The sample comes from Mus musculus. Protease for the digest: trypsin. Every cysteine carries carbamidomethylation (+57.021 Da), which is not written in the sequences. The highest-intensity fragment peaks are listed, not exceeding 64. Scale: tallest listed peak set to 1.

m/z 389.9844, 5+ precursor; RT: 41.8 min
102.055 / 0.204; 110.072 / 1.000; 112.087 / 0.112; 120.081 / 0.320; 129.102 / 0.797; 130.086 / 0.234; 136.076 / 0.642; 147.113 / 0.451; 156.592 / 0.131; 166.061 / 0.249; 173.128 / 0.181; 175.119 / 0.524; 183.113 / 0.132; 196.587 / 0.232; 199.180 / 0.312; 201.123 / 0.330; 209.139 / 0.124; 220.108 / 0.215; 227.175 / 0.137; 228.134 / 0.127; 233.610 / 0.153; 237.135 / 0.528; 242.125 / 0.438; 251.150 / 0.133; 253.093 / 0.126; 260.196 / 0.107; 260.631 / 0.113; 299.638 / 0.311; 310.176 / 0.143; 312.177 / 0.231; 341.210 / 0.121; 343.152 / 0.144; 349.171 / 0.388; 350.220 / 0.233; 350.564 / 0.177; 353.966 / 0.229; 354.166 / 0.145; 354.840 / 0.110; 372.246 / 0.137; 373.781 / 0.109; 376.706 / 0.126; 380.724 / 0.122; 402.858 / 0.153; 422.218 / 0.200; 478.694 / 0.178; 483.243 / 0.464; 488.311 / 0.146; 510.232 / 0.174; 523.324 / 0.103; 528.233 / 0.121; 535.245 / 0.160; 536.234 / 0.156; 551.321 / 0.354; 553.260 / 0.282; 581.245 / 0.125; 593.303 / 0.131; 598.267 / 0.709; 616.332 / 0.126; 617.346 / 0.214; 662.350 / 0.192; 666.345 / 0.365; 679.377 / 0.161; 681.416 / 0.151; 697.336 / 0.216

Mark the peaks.
y1 175.12, y2 312.18, y2 2+ 156.59, y4 483.24, y4 2+ 242.13, y5 598.27, y5 2+ 299.64, y6 697.34, y6 2+ 349.17, y9 3+ 354.84, y11 3+ 402.86, b2 237.14, b3 350.22, b5 593.30, y4-NH3 2+ 233.61, y5-NH3 581.25, a2 209.14, Imm-E 102.06, Imm-H 110.07, Imm-R-NH3 112.09

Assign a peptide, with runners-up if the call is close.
{"VHLENM[Oxidation]GSHDIVDGNHR": "99%"}

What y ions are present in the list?
y1, y2, y4, y5, y6, y9 and y11.

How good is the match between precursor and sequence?
The expected m/z is 389.9845, making the error -0.2 ppm.

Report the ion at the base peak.
The peak at m/z 110.072 comes from Imm-H, that is, the immonium ion of histidine.